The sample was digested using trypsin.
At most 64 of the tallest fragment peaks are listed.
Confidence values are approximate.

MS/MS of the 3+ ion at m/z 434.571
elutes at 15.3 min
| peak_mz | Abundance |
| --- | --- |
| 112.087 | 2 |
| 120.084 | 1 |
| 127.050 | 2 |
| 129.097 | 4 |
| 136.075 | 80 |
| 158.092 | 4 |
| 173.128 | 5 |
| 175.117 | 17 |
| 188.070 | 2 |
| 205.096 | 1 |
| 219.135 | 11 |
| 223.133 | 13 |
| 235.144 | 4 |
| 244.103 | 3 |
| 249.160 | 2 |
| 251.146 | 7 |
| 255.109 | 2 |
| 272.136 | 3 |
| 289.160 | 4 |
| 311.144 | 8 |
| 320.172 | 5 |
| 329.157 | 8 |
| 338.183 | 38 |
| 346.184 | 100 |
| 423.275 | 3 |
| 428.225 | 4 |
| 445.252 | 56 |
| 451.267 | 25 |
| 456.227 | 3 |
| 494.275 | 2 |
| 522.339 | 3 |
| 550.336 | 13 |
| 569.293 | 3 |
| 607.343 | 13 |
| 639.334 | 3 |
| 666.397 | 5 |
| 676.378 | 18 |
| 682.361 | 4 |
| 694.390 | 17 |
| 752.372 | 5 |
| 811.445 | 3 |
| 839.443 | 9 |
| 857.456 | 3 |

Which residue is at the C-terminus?
It is arginine (R).

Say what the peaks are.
[(112.087, "imm(R-NH3)"), (136.075, "imm(Y)"), (158.092, "y1-NH3"), (173.128, "a2"), (175.117, "y1"), (272.136, "y2-NH3"), (289.160, "y2"), (320.172, "b3-H2O"), (329.157, "y3-NH3"), (338.183, "b3"), (346.184, "y3"), (423.275, "a4"), (428.225, "y4-NH3"), (445.252, "y4"), (451.267, "b4"), (522.339, "a5"), (550.336, "b5"), (666.397, "a7"), (676.378, "b7-H2O"), (694.390, "b7"), (752.372, "y7"), (839.443, "b8-H2O"), (857.456, "b8")]

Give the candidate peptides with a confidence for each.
{"SIHIVGSYVGNR": "almost certain"}